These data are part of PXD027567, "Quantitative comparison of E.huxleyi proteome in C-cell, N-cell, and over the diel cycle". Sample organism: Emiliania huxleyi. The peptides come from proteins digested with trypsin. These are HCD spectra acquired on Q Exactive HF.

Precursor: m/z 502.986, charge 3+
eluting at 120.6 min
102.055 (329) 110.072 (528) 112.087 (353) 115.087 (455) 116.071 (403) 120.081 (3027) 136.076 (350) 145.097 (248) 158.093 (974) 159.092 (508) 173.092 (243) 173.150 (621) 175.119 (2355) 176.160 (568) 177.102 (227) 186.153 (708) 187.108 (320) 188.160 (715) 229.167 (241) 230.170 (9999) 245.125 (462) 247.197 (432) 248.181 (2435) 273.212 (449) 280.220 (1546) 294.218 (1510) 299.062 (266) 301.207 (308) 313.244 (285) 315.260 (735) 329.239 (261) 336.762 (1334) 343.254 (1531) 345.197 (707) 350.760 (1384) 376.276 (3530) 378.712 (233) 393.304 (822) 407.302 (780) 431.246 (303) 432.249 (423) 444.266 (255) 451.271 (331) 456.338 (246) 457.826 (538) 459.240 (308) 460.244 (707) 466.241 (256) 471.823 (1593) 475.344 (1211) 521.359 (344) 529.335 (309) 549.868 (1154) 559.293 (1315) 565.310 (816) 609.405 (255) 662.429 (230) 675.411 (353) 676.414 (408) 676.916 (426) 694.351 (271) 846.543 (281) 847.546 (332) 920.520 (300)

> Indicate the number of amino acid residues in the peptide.
9 residues in total.

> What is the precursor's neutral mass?
Computed: 1505.936 Da. Method: (m/z − 1.00728) × 3.

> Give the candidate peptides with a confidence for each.
[TMT6plex]-K[TMT6plex]LIEVGFSR - 0.99

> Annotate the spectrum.
230.170 (intact tag), 120.081 (imm. F), 175.119 (y1), 471.823 (b4++), 294.218 (b1++), 350.760 (b2++), 549.868 (b6++), 158.093 (y1-NH3), 565.310 (y5), 407.302 (b3++), 245.125 (y2-NH3), 112.087 (imm. R-NH3), 521.359 (b5++), 102.055 (imm. E), 920.520 (y8), 694.351 (y6), 466.241 (y4)

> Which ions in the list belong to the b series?
b1, b2, b3, b4, b5 and b6.